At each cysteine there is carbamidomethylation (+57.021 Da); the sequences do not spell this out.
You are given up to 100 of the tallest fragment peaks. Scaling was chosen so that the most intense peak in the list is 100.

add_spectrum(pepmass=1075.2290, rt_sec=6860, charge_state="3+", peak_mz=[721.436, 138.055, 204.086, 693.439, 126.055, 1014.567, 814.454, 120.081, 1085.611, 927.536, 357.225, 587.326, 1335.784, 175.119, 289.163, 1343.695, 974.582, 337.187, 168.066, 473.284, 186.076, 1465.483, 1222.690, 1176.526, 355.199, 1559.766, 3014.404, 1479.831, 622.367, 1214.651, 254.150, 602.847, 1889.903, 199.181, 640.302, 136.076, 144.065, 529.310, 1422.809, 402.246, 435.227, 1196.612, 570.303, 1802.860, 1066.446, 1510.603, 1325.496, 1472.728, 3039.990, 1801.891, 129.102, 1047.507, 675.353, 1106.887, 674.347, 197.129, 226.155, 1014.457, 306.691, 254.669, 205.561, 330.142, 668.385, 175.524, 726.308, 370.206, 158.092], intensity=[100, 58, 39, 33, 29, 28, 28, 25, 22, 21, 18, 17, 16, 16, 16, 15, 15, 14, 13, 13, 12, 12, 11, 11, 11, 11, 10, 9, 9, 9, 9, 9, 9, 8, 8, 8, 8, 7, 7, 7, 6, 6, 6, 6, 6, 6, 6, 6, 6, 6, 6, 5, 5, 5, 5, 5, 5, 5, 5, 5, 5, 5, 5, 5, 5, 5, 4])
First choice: RTVPPAVPGVTFLSGGQSEEEASLNLNAINR 99%
Formula: C139H227N41O47
Theoretical neutral mass: 3222.6633 Da
Organism: Bos taurus
Annotated peaks:
120.081,Imm-F
158.092,y(1)-NH3
175.119,y(1)
197.129,internal VP
254.150,internal VPG
289.163,y(2)
330.142,internal SGGQ
355.199,internal PGVT
357.225,b(3)
402.246,y(3)
473.284,y(4)
529.310,b(11)-H2O(2+)
570.303,y(5)-NH3
587.326,y(5)
602.847,b(12)-H2O(2+)
622.367,b(6)
693.439,a(7)
721.436,b(7)
814.454,y(7)
927.536,y(8)
974.582,b(10)
1014.567,y(9)
1085.611,y(10)
1196.612,b(24)-H2O(2+)
1214.651,y(11)
1222.690,b(12)
1335.784,b(13)
1343.695,y(12)
1422.809,b(14)
1472.728,y(13)
1479.831,b(15)
1559.766,y(14)

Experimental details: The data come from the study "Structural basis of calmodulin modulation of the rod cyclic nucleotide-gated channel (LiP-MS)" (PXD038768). The sample was obtained from Bos taurus. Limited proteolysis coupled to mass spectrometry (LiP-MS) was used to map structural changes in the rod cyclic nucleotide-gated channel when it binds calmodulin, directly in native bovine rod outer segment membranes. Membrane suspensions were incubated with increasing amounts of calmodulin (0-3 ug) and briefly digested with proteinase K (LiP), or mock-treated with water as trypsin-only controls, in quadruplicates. Experimental condition: material: rod outer segment membranes. The enzyme used for digestion was trypsin. Precursors were fragmented using HCD; instrument: Orbitrap Exploris 480.